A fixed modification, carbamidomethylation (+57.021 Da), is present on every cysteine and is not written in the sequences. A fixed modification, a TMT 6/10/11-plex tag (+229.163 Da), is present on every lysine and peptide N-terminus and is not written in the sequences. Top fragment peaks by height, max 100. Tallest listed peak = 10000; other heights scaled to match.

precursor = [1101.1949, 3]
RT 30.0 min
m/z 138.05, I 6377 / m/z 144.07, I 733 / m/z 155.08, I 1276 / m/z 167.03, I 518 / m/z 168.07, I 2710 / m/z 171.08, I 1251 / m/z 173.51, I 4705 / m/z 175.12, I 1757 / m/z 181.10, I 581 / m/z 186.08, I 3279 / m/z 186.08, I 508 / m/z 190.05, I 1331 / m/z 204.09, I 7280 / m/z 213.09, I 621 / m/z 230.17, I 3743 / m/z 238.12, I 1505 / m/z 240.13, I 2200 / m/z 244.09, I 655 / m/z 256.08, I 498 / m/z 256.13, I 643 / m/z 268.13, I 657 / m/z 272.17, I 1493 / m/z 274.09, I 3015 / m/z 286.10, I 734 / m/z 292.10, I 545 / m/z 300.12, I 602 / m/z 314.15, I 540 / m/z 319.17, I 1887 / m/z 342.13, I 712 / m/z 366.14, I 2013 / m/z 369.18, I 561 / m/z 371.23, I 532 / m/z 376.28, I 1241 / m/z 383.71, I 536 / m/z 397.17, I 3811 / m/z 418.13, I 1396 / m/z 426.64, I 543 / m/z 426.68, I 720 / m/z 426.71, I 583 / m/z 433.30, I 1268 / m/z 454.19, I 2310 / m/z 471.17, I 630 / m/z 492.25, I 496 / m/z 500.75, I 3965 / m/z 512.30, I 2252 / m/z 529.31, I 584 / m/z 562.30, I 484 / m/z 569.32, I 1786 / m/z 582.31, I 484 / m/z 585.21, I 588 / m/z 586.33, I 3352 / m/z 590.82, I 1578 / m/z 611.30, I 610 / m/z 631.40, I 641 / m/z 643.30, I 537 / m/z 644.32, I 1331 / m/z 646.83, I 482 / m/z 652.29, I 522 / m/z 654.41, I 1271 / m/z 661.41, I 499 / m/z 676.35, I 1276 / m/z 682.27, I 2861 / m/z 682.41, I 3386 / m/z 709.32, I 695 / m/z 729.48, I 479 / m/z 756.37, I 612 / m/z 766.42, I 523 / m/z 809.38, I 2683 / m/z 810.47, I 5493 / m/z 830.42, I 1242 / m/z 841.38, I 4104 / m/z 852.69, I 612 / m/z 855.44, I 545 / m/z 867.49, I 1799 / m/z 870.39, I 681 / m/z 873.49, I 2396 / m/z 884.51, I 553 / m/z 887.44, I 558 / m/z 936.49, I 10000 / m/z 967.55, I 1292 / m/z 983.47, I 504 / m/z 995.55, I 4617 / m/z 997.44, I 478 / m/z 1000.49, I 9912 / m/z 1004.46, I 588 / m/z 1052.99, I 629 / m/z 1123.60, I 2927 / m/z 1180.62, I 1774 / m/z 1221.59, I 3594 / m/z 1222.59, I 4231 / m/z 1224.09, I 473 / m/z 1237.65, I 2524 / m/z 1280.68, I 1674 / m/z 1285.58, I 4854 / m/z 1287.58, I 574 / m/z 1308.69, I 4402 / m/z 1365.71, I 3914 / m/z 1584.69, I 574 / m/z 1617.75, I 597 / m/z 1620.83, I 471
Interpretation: GPQGLQGQQGGAGPTGPP[Oxidation]GEP[Oxidation]GDP[Oxidation]GPM[Oxidation]GPIGSR - 55% or GPQGLQGQQGGAGPTGPP[Oxidation]GEP[Oxidation]GDP[Oxidation]GP[Oxidation]MGPIGSR - 15% or something unlisted - 30%
Measured neutral mass: 3300.563 Da
Ions assigned (top candidate):
- y1, 175.12
- int(GGA), 186.08
- tag ion, 230.17
- int(GPT-H2O), 238.12
- int(GPT), 256.13
- int(GPP[Oxidation]), 268.13
- int(P[Oxidation]GD), 286.10
- int(P[Oxidation]GE), 300.12
- int(QGQ), 314.15
- y3, 319.17
- int(TGPP[Oxidation]), 369.18
- int(PP[Oxidation]GE), 397.17
- y10²⁺, 500.75
- b3, 512.30
- y5, 529.31
- b4, 569.32
- int(P[Oxidation]GEP[Oxidation]GD), 585.21
- y6, 586.33
- y13-CH4SO²⁺, 611.30
- y13²⁺, 643.30
- a5, 654.41
- b5, 682.41
- y8-CH4SO, 766.42
- y17-CH4SO²⁺, 809.38
- b6, 810.47
- y8, 830.42
- y17²⁺, 841.38
- b7, 867.49
- y9, 887.44
- y10-CH4SO, 936.49
- a8, 967.55
- b8, 995.55
- y21²⁺, 997.44
- y10, 1000.49
- b9, 1123.60
- b10, 1180.62
- y13-CH4SO, 1221.59
- y13-CH4SO M+1, 1222.59
- b11, 1237.65
- a12, 1280.68
- y13, 1285.58
- b12, 1308.69
- b13, 1365.71
- y16, 1584.69
- y17-CH4SO, 1617.75
- b16, 1620.83

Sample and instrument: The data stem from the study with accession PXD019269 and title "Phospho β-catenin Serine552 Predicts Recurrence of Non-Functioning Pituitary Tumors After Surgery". Sample species: Homo sapiens. Phosphoproteomic comparison of non-functioning pituitary neuroendocrine tumours grouped as non-invasive/non-recurrent, invasive and recurrent, aiming to find phosphorylation markers of recurrence after surgery. Tumour lysates were pooled per subgroup, TMT 4-plex labelled, combined, fractionated into 12 fractions and each fraction run in duplicate. The protease here was trypsin. Instrument: LTQ Orbitrap; fragmentation: HCD.